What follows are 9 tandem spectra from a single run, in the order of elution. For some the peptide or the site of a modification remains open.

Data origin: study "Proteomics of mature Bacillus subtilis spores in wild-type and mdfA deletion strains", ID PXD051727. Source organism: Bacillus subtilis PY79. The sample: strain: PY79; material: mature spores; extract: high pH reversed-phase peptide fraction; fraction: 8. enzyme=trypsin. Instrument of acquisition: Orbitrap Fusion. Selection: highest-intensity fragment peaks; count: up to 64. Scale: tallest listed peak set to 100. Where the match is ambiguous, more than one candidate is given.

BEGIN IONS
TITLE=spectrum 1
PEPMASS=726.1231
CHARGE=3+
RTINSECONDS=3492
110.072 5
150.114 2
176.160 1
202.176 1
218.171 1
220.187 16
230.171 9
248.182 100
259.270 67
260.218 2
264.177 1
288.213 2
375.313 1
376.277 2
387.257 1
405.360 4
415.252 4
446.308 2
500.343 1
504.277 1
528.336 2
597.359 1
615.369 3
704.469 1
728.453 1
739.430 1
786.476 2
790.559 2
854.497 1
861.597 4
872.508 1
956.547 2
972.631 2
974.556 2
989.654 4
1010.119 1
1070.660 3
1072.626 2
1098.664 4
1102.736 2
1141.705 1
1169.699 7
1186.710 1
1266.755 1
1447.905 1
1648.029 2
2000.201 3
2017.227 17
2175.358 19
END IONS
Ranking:
  [+229.1629]-GQISLGSTVIQAGK[+229.1629]K[+229.1629] selected as M+2, probability 90%
Bonds covered: 10 of 14
Protein's organism: Bacillus subtilis
Measured neutral mass: 2175.347 Da (M+2 peak)
Order taken from the database: G1-Q2, G6-S7, T8-V9, G13-K14
Identified fragments: 376.277 -> y(1), 790.559 -> y(3), 861.597 -> y(4), 989.654 -> y(5), 1102.736 -> y(6), 415.252 -> b(2), 528.336 -> b(3), 615.369 -> b(4), 728.453 -> b(5), 872.508 -> b(7), 1072.626 -> b(9), 972.631 -> y(5)-17, 597.359 -> b(4)-18, 854.497 -> b(7)-18, 387.257 -> a(2), 500.343 -> a(3), 230.171 -> tag ion

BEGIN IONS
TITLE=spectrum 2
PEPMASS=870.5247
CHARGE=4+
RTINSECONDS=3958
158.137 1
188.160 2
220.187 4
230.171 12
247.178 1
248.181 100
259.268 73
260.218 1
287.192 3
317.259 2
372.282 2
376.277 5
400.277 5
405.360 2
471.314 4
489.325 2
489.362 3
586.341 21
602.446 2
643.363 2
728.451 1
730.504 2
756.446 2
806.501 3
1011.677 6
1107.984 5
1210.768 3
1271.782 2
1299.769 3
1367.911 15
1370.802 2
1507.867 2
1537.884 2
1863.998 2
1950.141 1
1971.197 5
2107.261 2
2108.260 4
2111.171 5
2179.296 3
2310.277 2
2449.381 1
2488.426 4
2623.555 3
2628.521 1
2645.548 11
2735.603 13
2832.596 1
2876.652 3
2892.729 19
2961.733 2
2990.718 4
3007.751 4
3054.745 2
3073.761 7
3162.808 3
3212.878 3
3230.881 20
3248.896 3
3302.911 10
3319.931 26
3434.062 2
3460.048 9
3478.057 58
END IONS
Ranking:
  [+229.1629]-GLADGLVSGAAHSTADTVRPALQIIK[+229.1629]TK[+229.1629] selected as M+1, probability 85%
Bonds covered: 8 of 27
Protein's organism: Bacillus subtilis
Measured neutral mass: 3478.070 Da (M+1 peak)
Order taken from the database: S8-T27
Identified fragments: 376.277 -> y(1), 2623.555 -> y(21), 2892.729 -> y(24), 3007.751 -> y(25), 287.192 -> b(1), 400.277 -> b(2), 471.314 -> b(3), 586.341 -> b(4), 643.363 -> b(5), 756.446 -> b(6), 2990.718 -> y(25)-17, 372.282 -> a(2), 728.451 -> a(6), 3478.057 -> p, 230.171 -> tag ion

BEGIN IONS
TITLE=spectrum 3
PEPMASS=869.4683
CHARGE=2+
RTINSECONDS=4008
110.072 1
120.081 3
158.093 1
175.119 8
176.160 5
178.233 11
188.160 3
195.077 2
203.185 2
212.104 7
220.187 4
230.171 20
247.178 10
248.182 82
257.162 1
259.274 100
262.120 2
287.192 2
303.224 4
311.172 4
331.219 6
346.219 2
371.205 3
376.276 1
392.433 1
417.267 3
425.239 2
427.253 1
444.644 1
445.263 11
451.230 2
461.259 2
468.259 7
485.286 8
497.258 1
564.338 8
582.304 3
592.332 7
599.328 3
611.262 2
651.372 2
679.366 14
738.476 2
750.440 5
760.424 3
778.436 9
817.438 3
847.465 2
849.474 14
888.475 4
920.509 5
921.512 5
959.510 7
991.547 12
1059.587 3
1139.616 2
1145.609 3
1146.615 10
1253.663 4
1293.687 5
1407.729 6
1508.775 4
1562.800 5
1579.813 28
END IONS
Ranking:
  [+229.1629]-TNFSVAAAFNPNVR selected as M+1, probability 99%
Bonds covered: 11 of 13
Protein's organism: Bacillus subtilis
Measured neutral mass: 1736.922 Da (M+1 peak)
Order taken from the database: P11-V13
Identified fragments: 175.119 -> y(1), 485.286 -> y(4), 599.328 -> y(5), 817.438 -> y(7), 888.475 -> y(8), 959.510 -> y(9), 1145.609 -> y(11), 331.219 -> b(1), 445.263 -> b(2), 592.332 -> b(3), 679.366 -> b(4), 778.436 -> b(5), 849.474 -> b(6), 920.509 -> b(7), 991.547 -> b(8), 158.093 -> y(1)-17, 257.162 -> y(2)-17, 371.205 -> y(3)-17, 468.259 -> y(4)-17, 582.304 -> y(5)-17, 427.253 -> b(2)-18, 760.424 -> b(5)-18, 303.224 -> a(1), 417.267 -> a(2), 564.338 -> a(3), 651.372 -> a(4), 750.440 -> a(5), 311.172 -> internal PNV, 120.081 -> imm(F), 230.171 -> tag ion, 921.512 -> b(7)+i, 1146.615 -> y(11)+i

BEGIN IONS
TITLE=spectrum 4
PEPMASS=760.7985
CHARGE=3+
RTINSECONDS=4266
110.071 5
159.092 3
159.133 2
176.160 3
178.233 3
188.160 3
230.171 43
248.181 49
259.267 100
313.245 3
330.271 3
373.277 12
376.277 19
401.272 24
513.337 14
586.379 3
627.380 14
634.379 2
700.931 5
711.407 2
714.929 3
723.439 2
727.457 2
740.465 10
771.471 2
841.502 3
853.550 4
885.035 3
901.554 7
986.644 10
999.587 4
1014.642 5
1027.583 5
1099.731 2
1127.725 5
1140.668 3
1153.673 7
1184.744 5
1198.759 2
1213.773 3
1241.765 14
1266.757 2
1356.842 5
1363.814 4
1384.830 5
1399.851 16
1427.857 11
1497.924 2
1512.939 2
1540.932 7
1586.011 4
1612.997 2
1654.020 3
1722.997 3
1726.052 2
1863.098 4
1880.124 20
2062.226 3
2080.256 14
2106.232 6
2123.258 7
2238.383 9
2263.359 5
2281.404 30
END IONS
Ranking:
  [+229.1629]-LAEAK[+229.1629]QQLPNIHTK[+229.1629] selected as M+2, probability 30%
Measured neutral mass: 2279.374 Da (M+2 peak)
Identified fragments: 376.277 -> y(1), 727.457 -> y(4), 841.502 -> y(5), 901.554 -> b(12)^2, 110.071 -> imm(H), 230.171 -> tag ion

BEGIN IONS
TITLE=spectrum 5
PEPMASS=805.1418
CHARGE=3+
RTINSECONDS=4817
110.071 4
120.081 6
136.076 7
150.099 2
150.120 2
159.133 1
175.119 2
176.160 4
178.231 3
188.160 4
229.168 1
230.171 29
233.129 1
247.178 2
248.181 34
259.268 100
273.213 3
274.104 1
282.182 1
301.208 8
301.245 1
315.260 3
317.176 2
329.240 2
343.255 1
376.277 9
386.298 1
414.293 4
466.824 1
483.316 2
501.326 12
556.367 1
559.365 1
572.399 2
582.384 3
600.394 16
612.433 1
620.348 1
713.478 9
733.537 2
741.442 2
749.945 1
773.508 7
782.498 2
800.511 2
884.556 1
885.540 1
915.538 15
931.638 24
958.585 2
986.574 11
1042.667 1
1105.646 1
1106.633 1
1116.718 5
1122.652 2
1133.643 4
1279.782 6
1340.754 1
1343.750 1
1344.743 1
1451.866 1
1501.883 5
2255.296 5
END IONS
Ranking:
  [+229.1629]-ALSVLSDAFYGQPTK[+229.1629]K[+229.1629] selected as M+1, probability 99%
Bonds covered: 13 of 15
Protein's organism: Bacillus subtilis
Measured neutral mass: 2412.404 Da (M+1 peak)
Order taken from the database: G11-Q12, P13-T14
Identified fragments: 376.277 -> y(1), 733.537 -> y(2), 931.638 -> y(4), 1116.718 -> y(6), 1279.782 -> y(7), 301.208 -> b(1), 414.293 -> b(2), 501.326 -> b(3), 600.394 -> b(4), 713.478 -> b(5), 800.511 -> b(6), 915.538 -> b(7), 986.574 -> b(8), 1133.643 -> b(9), 1042.667 -> y(5)-17, 483.316 -> b(3)-18, 582.384 -> b(4)-18, 782.498 -> b(6)-18, 273.213 -> a(1), 386.298 -> a(2), 572.399 -> a(4), 958.585 -> a(8), 1105.646 -> a(9), 274.104 -> internal SDA, 556.367 -> internal PTK[+229.1629], 120.081 -> imm(F), 136.076 -> imm(Y), 230.171 -> tag ion

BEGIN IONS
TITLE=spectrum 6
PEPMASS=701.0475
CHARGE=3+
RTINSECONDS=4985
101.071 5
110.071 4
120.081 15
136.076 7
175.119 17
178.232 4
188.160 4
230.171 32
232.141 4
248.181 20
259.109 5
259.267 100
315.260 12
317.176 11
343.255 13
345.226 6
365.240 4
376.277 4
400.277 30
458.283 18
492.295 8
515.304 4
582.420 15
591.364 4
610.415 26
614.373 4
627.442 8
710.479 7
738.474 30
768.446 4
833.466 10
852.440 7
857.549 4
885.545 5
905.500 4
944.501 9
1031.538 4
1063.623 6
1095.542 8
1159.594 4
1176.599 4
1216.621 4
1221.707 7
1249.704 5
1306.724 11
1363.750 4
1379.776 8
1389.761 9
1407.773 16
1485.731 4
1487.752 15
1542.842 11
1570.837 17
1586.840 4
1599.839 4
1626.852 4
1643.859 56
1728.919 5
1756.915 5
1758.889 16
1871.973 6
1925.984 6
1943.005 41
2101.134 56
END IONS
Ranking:
  [+229.1629]-LGPLQFGQSQ[-17.0265]GGQVFLGR, probability 60%
  [+229.1629]-LGPLQFGQ[-17.0265]SQGGQVFLGR, probability 10%
Measured neutral mass: 2100.121 Da
Identified fragments, assuming the first: 175.119 -> y(1), 232.141 -> y(2), 345.226 -> y(3), 492.295 -> y(4), 591.364 -> y(5), 833.466 -> y(8), 944.501 -> y(9), 1031.538 -> y(10), 1159.594 -> y(11), 1216.621 -> y(12), 1758.889 -> y(17), 343.255 -> b(1), 400.277 -> b(2), 610.415 -> b(4), 738.474 -> b(5), 885.545 -> b(6), 1756.915 -> b(15), 315.260 -> a(1), 582.420 -> a(4), 710.479 -> a(5), 857.549 -> a(6), 2101.134 -> p, 101.071 -> imm(Q), 120.081 -> imm(F), 230.171 -> tag ion

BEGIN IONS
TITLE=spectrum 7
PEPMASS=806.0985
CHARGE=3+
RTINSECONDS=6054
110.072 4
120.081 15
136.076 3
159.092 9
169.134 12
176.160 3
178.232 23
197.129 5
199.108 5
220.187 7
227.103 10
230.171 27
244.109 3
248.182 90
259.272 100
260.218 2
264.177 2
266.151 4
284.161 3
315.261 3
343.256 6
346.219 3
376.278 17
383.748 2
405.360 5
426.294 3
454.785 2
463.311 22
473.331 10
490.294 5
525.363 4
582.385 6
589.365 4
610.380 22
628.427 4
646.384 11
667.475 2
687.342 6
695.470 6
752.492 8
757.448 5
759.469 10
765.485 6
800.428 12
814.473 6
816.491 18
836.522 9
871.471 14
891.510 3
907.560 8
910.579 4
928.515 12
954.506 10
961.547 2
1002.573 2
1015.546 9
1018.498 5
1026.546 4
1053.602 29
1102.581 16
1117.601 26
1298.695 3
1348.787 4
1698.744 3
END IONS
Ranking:
  [+229.1629]-LM[+15.9949]VGLGWDPVSSGGGFFSK[+229.1629] selected as M+1, probability 99%
Bonds covered: 16 of 18
Protein's organism: Bacillus subtilis
Measured neutral mass: 2415.274 Da (M+1 peak)
Order taken from the database: P9-V10
Identified fragments: 376.278 -> y(1), 463.311 -> y(2), 610.380 -> y(3), 757.448 -> y(4), 814.473 -> y(5), 928.515 -> y(7), 1015.546 -> y(8), 1102.581 -> y(9), 1298.695 -> y(11), 343.256 -> b(1), 490.294 -> b(2), 589.365 -> b(3), 646.384 -> b(4), 759.469 -> b(5), 816.491 -> b(6), 1002.573 -> b(7), 1117.601 -> b(8), 954.506 -> y(17)-18^2, 426.294 -> b(2)-64, 525.363 -> b(3)-64, 582.385 -> b(4)-64, 695.470 -> b(5)-64, 752.492 -> b(6)-64, 1053.602 -> b(8)-64, 315.261 -> a(1), 266.151 -> internal PVS-18, 284.161 -> internal PVS, 120.081 -> imm(F), 159.092 -> imm(W), 230.171 -> tag ion

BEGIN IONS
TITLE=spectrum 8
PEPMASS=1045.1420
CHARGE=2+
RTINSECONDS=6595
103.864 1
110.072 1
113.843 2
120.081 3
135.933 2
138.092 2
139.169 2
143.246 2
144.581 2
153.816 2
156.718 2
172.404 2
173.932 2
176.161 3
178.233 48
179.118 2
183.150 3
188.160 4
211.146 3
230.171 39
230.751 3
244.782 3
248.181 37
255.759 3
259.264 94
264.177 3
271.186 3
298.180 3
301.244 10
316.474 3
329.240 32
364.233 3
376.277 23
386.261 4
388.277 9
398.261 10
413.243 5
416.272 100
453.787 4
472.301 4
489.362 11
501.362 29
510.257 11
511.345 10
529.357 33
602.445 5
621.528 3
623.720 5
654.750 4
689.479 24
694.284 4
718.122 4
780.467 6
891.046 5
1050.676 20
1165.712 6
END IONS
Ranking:
  [+229.1629]-VSIPPLSN[+0.9840]TFISLIK[+229.1629] selected as M+1, probability 90%
Bonds covered: 9 of 14
Protein's organism: Bacillus subtilis
Measured neutral mass: 2088.269 Da (M+1 peak)
Order taken from the database: P4-S7, T9-I11
Identified fragments: 376.277 -> y(1), 489.362 -> y(2), 602.445 -> y(3), 689.479 -> y(4), 1050.676 -> y(7), 1165.712 -> y(8), 780.467 -> y(12)^2, 329.240 -> b(1), 416.272 -> b(2), 529.357 -> b(3), 398.261 -> b(2)-18, 511.345 -> b(3)-18, 301.244 -> a(1), 388.277 -> a(2), 501.362 -> a(3), 183.150 -> internal IP-28, 211.146 -> internal IP, 298.180 -> internal SIP, 510.257 -> internal PPLSN[+0.9840], 120.081 -> imm(F), 230.171 -> tag ion

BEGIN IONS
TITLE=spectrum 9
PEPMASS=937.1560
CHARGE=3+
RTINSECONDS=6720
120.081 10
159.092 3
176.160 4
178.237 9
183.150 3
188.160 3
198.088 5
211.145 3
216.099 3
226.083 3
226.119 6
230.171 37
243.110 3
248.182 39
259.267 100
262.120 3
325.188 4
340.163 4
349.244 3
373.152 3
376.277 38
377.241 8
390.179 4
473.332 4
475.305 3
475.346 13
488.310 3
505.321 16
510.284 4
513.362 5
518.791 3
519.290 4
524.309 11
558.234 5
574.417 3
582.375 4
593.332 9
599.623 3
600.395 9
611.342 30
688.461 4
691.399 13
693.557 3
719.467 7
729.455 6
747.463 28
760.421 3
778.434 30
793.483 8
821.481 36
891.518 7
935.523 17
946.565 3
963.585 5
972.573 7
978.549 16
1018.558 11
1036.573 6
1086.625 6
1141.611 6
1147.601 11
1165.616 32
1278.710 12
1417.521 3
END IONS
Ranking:
  [+229.1629]-FFSPINTEIFN[+0.9840]QYSISWEK[+229.1629], probability 50%
  [+229.1629]-FFSPINTEIFNQYSISWEK[+229.1629] selected as M+1, probability 25%
  [+229.1629]-FFSPINTEIFNQ[+0.9840]YSISWEK[+229.1629], probability 15%
Protein's organism: Bacillus subtilis
Measured neutral mass: 2808.446 Da
Identified fragments, assuming the first: 376.277 -> y(1), 505.321 -> y(2), 691.399 -> y(3), 778.434 -> y(4), 891.518 -> y(5), 978.549 -> y(6), 1141.611 -> y(7), 377.241 -> b(1), 524.309 -> b(2), 611.342 -> b(3), 821.481 -> b(5), 935.523 -> b(6), 1036.573 -> b(7), 1165.616 -> b(8), 1278.710 -> b(9), 760.421 -> y(4)-18, 593.332 -> b(3)-18, 1018.558 -> b(7)-18, 1147.601 -> b(8)-18, 349.244 -> a(1), 793.483 -> a(5), 183.150 -> internal PI-28, 198.088 -> internal NT-18, 211.145 -> internal PI, 216.099 -> internal NT, 325.188 -> internal PIN, 120.081 -> imm(F), 159.092 -> imm(W), 230.171 -> tag ion